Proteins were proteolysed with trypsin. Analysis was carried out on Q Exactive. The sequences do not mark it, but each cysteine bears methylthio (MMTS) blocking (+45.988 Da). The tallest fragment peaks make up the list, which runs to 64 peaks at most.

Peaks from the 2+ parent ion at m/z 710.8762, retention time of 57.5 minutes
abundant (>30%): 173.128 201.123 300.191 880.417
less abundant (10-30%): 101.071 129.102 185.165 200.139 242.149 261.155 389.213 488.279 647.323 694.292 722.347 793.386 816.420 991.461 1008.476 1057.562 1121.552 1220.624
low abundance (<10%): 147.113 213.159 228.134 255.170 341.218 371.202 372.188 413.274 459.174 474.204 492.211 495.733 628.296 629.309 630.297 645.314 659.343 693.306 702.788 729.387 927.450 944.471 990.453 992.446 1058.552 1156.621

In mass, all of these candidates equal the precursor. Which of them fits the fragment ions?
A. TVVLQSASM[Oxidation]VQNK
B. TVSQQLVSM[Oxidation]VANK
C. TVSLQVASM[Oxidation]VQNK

A; TVVLQSASM[Oxidation]VQNK.

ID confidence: 0.99
Annotation:
101.071 imm. Q
129.102 y1-H2O
147.113 y1
173.128 a2
185.165 int(VL-CO)
200.139 int(VQ-CO)
201.123 b2
213.159 int(VL)
228.134 int(VQ)
242.149 int(LQ)
261.155 y2
300.191 b3
341.218 int(VLQ)
371.202 y3-H2O
372.188 y3-NH3
389.213 y3
413.274 b4
488.279 y4
495.733 y9-H2O++
722.347 y6
729.387 y7-CH4SO
793.386 y7
816.420 y8-CH4SO
880.417 y8
944.471 y9-CH4SO
1008.476 y9
1057.562 y10-CH4SO
1121.552 y10
1156.621 y11-CH4SO
1220.624 y11